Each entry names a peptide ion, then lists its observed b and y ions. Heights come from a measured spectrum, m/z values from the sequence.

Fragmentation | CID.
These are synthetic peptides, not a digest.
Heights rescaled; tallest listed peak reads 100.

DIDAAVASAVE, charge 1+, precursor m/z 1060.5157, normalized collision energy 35
486.219	1	b5
575.304	1	y6
585.288	4	b6
656.325	9	b7
743.357	8	b8
814.394	34	b9
832.405	1	y9
913.463	100	b10

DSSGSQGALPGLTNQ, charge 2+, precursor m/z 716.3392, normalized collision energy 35
261.119	2	y2
347.120	1	b4
362.167	3	y3
532.273	1	y5
562.210	4	b6
619.232	1	b7
629.325	100	y6
690.269	18	b8
742.409	23	y7
803.353	70	b9
813.446	2	y8
870.468	7	y9
900.406	2	b10
957.427	1	b11
998.527	2	y10
1070.511	8	b12
1085.559	4	y11
1171.559	4	b13
1285.602	6	b14

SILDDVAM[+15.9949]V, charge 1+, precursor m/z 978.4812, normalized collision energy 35
336.159	14	y3
429.234	6	b4
435.227	7	y4
544.261	5	b5
550.254	10	y5
643.330	50	b6
665.281	20	y6
714.367	52	b7
778.365	64	y7
861.402	100	b8

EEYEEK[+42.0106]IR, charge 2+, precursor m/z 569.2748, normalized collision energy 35
175.119	50	y1
259.092	18	b2
288.203	60	y2
294.179	3	y4(2+)
358.701	5	y5(2+)
422.156	28	b3
425.677	12	b6(2+)
440.232	74	y6(2+)
458.309	89	y3
482.219	3	b7(2+)
504.753	3	y7(2+)
551.198	71	b4
587.351	100	y4
680.241	6	b5
716.394	54	y5
850.346	7	b6
879.457	42	y6
963.431	16	b7
1008.500	1	y7

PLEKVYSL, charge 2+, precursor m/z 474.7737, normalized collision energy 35
211.144	24	b2
219.134	17	y2
305.184	2	y5(2+)
340.187	10	b3
365.710	5	b6(2+)
382.197	6	y3
409.226	19	b7(2+)
426.247	2	y7(2+)
468.282	4	b4
567.350	11	b5
609.361	13	y5
730.413	22	b6
738.403	100	y6
817.445	17	b7
851.487	26	y7

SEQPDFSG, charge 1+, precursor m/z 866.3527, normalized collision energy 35
310.140	2	y3
345.140	3	b3
522.219	100	y5
557.220	6	b5
650.278	22	y6
704.289	100	b6
791.321	44	b7

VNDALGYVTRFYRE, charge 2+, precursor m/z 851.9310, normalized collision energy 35
329.146	3	b3
400.183	2	b4
467.225	2	y3
485.759	3	y7(2+)
567.291	2	y8(2+)
570.288	1	b6
595.801	4	y9(2+)
614.293	13	y4
652.343	3	y10(2+)
687.862	100	y11(2+)
700.354	2	b12(2+)
733.352	4	b7
745.375	10	y12(2+)
770.394	3	y5
778.404	24	b13(2+)
802.397	4	y13(2+)
832.420	1	b8
871.442	2	y6
933.468	2	b9
970.510	1	y7
1089.569	6	b10
1190.595	2	y9
1236.637	3	b11
1399.700	3	b12

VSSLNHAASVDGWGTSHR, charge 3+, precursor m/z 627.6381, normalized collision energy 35
187.108	3	b2
279.143	6	y5(2+)
312.178	4	y2
372.183	10	y6(2+)
399.210	14	y3
400.694	33	y7(2+)
434.220	1	b9(2+)
458.207	14	y8(2+)
483.754	2	b10(2+)
500.258	22	y4
501.267	6	b5
507.741	5	y9(2+)
541.267	6	b11(2+)
551.257	10	y10(2+)
557.279	100	y5
569.778	5	b12(2+)
586.776	11	y11(2+)
638.326	3	b6
662.818	10	b13(2+)
690.824	30	y13(2+)
709.363	5	b7
741.852	2	b15(2+)
743.358	17	y6
747.845	34	y14(2+)
780.400	14	b8
800.380	27	y7
804.387	16	y15(2+)
847.903	74	y16(2+)
853.898	9	b17(2+)
867.432	11	b9
891.419	41	y17(2+)
915.407	26	y8
966.500	8	b10
1014.475	2	y9
1081.527	19	b11
1101.507	3	y10
1138.549	18	b12
1172.544	2	y11
1243.581	1	y12
1324.628	2	b13

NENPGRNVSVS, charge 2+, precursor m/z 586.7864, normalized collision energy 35
205.118	4	y2
244.093	17	b2
292.150	4	y3
358.136	7	b3
441.215	6	b8(2+)
465.244	9	y9(2+)
484.731	26	b9(2+)
505.262	1	y5
529.765	1	y10(2+)
534.265	100	b10(2+)
668.311	3	b6
815.437	26	y8
881.422	25	b8
929.480	14	y9
968.454	19	b9

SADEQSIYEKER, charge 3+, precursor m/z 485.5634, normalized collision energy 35
159.076	4	b2
274.103	2	b3
362.685	2	y5(2+)
462.743	4	y7(2+)
526.772	3	y8(2+)
591.293	6	y9(2+)
648.807	100	y10(2+)
684.326	5	y11(2+)

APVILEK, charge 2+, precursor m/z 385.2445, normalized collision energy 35
147.113	2	y1
169.097	10	b2
268.166	5	b3
276.155	2	y2
301.200	3	y5(2+)
349.726	100	y6(2+)
389.239	2	y3
494.334	2	b5
502.324	16	y4
601.392	34	y5
623.376	3	b6
698.445	7	y6